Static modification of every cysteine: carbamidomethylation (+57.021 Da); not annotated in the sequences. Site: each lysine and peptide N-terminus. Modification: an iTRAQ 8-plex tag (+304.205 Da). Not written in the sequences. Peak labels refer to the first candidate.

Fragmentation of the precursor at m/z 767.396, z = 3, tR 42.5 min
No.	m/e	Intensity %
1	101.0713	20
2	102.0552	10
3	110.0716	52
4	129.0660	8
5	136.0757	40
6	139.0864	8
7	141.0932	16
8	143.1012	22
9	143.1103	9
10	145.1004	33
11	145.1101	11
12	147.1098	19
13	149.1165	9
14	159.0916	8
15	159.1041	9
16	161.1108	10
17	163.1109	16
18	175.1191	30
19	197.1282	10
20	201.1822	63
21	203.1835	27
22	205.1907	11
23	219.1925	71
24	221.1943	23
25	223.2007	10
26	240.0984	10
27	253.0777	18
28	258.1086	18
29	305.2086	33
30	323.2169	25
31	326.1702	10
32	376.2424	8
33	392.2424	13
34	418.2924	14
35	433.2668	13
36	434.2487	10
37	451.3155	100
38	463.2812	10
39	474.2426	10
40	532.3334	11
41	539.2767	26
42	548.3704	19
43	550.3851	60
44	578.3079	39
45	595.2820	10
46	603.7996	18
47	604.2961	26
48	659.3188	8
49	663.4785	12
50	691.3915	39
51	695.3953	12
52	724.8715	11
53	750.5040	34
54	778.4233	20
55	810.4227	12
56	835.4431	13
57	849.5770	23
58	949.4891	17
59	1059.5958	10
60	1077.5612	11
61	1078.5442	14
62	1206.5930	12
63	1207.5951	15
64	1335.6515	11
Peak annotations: immonium H = 110.0716, immonium Y = 136.0757, y1 = 175.1191, immonium Q = 101.0713, b1 = 433.2668, y7 = 810.4227, y6 = 695.3953, b2 = 532.3334, b7 = 1059.5958, immonium E = 102.0552, y8++ = 474.2426
Top candidate: QVLEAVDYMHDQGVVHR
ID confidence: fairly high, 90%
Molecular formula: C93[13C]7H158N29[15N]O30S
Calculated monoisotopic mass: 2299.1686 Da
Share of listed intensity explained: 17%
Backbone bonds with an ion: 7 of 16
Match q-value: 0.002
Residues the ladder does not order: L3-D7, Y8-M9, Q12-H16

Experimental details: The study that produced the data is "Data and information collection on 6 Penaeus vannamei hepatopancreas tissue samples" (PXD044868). The material is from Penaeus vannamei. Proteolysis: trypsin. Analysis was carried out on Q Exactive HF.